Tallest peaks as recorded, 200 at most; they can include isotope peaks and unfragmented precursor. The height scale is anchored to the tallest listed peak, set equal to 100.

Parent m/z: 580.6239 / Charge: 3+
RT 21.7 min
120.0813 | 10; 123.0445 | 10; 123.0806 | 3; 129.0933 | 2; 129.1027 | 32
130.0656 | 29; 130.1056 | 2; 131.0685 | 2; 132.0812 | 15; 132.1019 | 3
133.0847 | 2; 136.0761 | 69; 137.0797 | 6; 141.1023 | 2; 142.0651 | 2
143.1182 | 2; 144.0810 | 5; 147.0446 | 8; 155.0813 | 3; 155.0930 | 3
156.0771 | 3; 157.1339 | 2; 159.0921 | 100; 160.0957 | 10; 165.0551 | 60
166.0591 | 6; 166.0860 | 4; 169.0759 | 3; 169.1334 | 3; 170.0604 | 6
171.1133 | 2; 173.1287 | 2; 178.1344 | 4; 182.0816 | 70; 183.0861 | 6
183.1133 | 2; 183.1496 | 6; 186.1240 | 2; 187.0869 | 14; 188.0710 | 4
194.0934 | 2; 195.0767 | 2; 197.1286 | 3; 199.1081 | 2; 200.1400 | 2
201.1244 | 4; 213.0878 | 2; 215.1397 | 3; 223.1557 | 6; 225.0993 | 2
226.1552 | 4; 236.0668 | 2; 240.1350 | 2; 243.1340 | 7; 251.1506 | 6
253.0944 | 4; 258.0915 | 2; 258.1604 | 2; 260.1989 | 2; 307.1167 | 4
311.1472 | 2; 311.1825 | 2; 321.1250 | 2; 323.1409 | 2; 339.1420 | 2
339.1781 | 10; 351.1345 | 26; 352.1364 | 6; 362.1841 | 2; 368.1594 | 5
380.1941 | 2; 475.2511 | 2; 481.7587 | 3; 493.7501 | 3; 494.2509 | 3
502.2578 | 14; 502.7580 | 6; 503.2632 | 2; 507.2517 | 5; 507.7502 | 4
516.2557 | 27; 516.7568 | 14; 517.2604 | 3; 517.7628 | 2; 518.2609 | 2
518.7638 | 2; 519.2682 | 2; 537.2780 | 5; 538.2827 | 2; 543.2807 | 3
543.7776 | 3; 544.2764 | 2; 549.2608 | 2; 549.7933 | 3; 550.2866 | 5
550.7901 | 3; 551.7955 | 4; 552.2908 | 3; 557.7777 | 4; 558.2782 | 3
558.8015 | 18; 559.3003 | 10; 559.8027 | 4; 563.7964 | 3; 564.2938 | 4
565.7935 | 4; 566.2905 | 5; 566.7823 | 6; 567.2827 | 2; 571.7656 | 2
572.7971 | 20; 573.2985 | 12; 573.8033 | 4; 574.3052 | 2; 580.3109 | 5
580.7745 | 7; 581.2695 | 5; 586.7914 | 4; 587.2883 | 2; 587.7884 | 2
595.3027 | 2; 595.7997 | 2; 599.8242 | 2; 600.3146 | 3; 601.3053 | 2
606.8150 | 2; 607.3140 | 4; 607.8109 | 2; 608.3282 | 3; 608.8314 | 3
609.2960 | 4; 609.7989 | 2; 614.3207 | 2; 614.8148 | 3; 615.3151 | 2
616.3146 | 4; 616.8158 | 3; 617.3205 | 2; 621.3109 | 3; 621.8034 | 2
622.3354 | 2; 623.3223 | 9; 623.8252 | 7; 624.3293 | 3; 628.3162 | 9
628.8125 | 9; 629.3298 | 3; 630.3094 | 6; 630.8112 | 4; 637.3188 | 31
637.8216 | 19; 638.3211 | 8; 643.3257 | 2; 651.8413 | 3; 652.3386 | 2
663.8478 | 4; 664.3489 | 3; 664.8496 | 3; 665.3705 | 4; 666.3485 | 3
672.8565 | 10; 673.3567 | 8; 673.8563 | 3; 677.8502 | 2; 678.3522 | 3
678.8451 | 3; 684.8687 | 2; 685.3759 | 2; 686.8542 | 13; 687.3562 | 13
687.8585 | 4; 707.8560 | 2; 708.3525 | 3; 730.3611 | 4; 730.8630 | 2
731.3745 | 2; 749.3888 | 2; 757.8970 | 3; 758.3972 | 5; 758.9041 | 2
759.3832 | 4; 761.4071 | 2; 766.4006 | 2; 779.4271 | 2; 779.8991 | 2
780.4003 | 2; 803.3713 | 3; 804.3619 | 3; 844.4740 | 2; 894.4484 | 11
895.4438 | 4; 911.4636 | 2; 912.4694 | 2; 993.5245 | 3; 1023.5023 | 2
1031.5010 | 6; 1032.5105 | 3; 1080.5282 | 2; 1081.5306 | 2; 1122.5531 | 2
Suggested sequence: [Gln->pyro-Glu]-QARPTKNDHIEVWY [99%]
Modifications: cyclisation to pyroglutamate on the N-terminus
Precursor error: +4.1 ppm
Intensity explained: 46%
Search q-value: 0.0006
Protein match: Alginate export domain-containing protein (NITMOv2_4425, A0A0K2GIM6)
Position in protein: 470-483
Taxon: Nitrospira moscoviensis
Residues whose order the peaks leave open: Q1-R3, P4-T5, N7-D8
Marked peaks:
136.0761 Imm-Y
137.0797 Imm-Y+i
155.0813 a2
159.0921 Imm-W
160.0957 Imm-W+i
171.1133 internal PT-CO
182.0816 y1
183.0861 y1+i
199.1081 internal PT
215.1397 internal IE-CO
223.1557 internal HI-CO
225.0993 internal DH-CO
243.1340 internal IE
251.1506 internal HI
253.0944 internal DH
311.1825 a3
339.1781 b3
362.1841 internal HIE-H2O
368.1594 y2
380.1941 internal HIE
507.2517 b9-H2O²⁺
507.7502 b9-H2O²⁺+i
516.2557 b9²⁺
516.7568 b9²⁺+i
517.2604 b9²⁺+2i
517.7628 b9²⁺+3i
519.2682 b5-H2O
537.2780 b5
538.2827 b5+i
563.7964 b10-H2O²⁺
564.2938 b10-H2O²⁺+i
572.7971 b10²⁺
573.2985 b10²⁺+i
573.8033 b10²⁺+2i
574.3052 b10²⁺+3i
628.3162 b11-H2O²⁺
628.8125 b11-NH3²⁺
637.3188 b11²⁺
637.8216 b11²⁺+i
638.3211 b11²⁺+2i
665.3705 b6
677.8502 b12-H2O²⁺
678.3522 b12-H2O²⁺+i
686.8542 b12²⁺
687.3562 b12²⁺+i
687.8585 b12²⁺+2i
761.4071 b7-H2O
779.8991 b13²⁺
780.4003 b13²⁺+i
894.4484 b8
895.4438 b8+i
1031.5010 b9
1032.5105 b9+i

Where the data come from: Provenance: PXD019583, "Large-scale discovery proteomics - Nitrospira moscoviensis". Sample source (organism): Nitrospira moscoviensis. Conditions of this sample: strain: M-1; genome: NZ_CP011801.1; material: cells; medium: NOB mineral salts medium with nitrite; setting: membrane bioreactor, steady state; extract: membrane protein fraction (DDM solubilised). Peptides were produced with chymotrypsin as the protease. What were the spectra measured on? Q Exactive.